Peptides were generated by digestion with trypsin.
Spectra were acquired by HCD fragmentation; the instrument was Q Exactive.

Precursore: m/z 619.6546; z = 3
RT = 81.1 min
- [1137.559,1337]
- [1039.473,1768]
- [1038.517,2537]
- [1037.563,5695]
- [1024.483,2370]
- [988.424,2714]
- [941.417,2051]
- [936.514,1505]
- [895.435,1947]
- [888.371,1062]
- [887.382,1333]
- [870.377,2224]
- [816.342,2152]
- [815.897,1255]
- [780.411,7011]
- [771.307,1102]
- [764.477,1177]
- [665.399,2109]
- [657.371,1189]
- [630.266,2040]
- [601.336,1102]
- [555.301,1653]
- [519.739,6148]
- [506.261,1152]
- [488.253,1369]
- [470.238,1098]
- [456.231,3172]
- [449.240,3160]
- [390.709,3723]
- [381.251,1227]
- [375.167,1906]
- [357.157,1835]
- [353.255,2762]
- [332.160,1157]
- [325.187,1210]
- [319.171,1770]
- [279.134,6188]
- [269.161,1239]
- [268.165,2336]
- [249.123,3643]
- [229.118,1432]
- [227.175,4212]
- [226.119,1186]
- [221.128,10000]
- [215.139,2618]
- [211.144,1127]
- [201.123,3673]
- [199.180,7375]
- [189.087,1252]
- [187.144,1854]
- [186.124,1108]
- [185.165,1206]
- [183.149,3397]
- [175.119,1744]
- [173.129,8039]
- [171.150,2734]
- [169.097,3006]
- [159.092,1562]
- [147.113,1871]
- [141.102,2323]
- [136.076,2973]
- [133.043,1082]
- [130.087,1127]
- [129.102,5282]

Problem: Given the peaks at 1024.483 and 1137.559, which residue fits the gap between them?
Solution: A residue mass of 113.084, that of leucine or isoleucine (L/I), matches the observed gap of 113.076.

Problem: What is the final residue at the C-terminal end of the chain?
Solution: Arginine [R].

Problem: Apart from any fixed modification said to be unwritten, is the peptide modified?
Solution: No reportable modification.

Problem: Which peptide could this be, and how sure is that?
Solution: LLTSGFTLEDPQVHSGR [near certain, 99%]

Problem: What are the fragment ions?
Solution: a2 (199.180), y7 (780.411), b2 (227.175), y7^2+ (390.709), y4 (456.231), y9 (1024.483), y8 (895.435), y3 (319.171), y1 (175.119), y5 (555.301), y10 (1137.559), y15^2+ (815.897), internal PQV (325.187), b6-H2O (601.336)

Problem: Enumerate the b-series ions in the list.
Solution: b2.